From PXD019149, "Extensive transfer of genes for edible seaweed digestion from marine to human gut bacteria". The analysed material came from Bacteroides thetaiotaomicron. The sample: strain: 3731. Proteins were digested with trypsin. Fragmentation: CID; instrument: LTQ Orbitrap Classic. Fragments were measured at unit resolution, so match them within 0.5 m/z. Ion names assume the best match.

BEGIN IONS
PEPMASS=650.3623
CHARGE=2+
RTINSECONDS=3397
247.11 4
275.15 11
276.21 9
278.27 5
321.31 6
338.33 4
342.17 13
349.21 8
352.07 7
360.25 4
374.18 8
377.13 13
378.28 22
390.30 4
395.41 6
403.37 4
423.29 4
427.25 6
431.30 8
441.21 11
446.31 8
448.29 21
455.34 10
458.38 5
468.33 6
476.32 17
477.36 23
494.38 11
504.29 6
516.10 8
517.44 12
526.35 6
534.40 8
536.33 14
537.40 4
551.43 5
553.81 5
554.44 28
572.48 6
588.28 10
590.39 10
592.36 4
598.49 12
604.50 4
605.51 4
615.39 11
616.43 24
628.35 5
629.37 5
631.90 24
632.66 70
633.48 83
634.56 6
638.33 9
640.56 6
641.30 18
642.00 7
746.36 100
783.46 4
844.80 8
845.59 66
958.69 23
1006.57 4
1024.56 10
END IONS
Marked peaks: y4 446.31 | y5 +A 517.44 | y6 +N[Deamidated] 632.66 | y7 +N 746.36 | y8 +V 845.59 | y8²⁺ 423.29 | y9 +L 958.69 | b3 +IDI 342.17 | b4 +L 455.34 | b5 +V 554.44 | b7 +NN[Deamidated] 783.46 | b10 +AGI 1024.56 | y6-NH3 615.39 | b10-H2O 1006.57 | a4 427.25 | a5 526.35 | a6 640.56 | b5-H2O or y10²⁺ 536.33 | prec-H2O²⁺ 641.30
ID: IDILVNN[Deamidated]AGITR
Match probability: 0.85
Alternatives: none
Elemental formula: C56H98N16O19; Precursor error: -7.2 ppm; Matched intensity: 47%; Bond coverage: 7 of 11; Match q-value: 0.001; Source protein: 3-oxoacyl-[acyl-carrier-protein] reductase (fabG, A0A0N7IAW6); Organism: Bacteroides thetaiotaomicron; Stretches of unproven order: I1-I3, G9-I10, T11-R12